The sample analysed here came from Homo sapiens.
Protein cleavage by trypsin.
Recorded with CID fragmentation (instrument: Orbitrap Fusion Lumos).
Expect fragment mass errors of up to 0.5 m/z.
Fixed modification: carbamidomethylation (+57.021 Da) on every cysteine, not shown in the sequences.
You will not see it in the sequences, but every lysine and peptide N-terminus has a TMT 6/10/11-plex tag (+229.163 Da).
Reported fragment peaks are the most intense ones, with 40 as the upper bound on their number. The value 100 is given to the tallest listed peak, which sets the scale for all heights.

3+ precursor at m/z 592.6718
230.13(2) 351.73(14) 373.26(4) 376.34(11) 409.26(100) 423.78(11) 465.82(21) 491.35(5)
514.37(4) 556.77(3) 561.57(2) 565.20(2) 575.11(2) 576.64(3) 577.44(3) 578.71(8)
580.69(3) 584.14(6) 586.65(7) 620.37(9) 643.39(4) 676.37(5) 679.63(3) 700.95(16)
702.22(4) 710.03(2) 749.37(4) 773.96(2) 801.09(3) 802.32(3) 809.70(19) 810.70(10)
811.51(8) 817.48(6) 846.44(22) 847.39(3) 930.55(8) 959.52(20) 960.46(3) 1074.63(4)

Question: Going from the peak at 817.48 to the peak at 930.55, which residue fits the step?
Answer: The gap equals 113.07 and corresponds to leucine or isoleucine (L/I), which has a residue mass of 113.08.

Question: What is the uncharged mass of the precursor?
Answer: Applying (m/z − 1.00728) × 3 yields 1774.994 Da.

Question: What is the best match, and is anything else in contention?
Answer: KDDIPEEDK (confidence 99%)

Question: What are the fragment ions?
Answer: 351.73: b2++, 376.34: y1+, 409.26: b3++, 423.78: y5++, 465.82: b4++, 491.35: y2+, 514.37: b5++, 578.71: b6++, 620.37: y3+, 643.39: b7++, 700.95: b8++, 749.37: y4+, 817.48: b3+, 846.44: y5+, 847.39: y5+ iso1, 930.55: b4+, 959.52: y6+, 960.46: y6+ iso1, 1074.63: y7+